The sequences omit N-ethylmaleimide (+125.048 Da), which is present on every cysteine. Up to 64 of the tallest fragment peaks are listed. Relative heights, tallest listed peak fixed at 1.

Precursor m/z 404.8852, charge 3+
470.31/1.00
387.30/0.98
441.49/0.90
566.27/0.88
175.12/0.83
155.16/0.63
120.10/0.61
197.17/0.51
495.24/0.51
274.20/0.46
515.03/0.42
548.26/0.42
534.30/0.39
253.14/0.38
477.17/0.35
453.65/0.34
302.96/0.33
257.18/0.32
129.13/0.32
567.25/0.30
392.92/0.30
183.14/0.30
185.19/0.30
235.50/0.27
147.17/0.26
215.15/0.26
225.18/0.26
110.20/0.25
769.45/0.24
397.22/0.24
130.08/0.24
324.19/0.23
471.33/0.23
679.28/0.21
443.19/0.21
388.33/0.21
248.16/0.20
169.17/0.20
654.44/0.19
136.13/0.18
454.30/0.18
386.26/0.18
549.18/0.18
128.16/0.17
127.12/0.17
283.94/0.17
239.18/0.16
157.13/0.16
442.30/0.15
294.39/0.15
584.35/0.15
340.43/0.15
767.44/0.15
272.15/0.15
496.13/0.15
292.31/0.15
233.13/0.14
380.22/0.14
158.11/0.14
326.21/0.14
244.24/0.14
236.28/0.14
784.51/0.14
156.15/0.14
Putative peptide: (+42.01)-SLHDAIM(+15.99)IVR
Assignment confidence: 90%
Not ruled out: none
PTMs: acetylation on the N-terminus and oxidation on M7
Mass error: +0.4 ppm
Matched intensity: 39%
Cleavages seen: 7 of 9
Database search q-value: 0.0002
Fragment annotation:
y1 +R 175.12
y2 +V 274.20
y3 +I 387.30
y4 +M(+15.99) 534.30
b3 +(+42.01)-SLH 380.22
b4 +D 495.24
b4++ 248.16
b5 +A 566.27
b6 +I 679.28
b6++ 340.43
b8++ +M(+15.99)I 470.31
y1-H2O 157.13
b2-H2O 225.18
a2 215.15
y5++ or y8+++ 324.19
immonium H 110.20
y3 M+1 388.33
b4 M+1 496.13
b5 M+1 567.25

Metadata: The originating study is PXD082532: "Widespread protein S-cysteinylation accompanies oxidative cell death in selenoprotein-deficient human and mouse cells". The study covers Homo sapiens and Mus musculus. In situ TCA precipitation, lysis with NEM thiol blocking, acetone re-precipitation, in-gel trypsin digestion; C18 nanoLC 130-min gradient, Orbitrap Fusion Lumos with FAIMS (-40/-55/-70 V), DDA with HCD and ion-trap MS2. Experimental condition: extract: in-gel tryptic digest. Proteins were digested with trypsin. For these measurements the instrument was Orbitrap Fusion Lumos and fragmentation was done by HCD. Expect fragment mass errors of up to 0.5 m/z.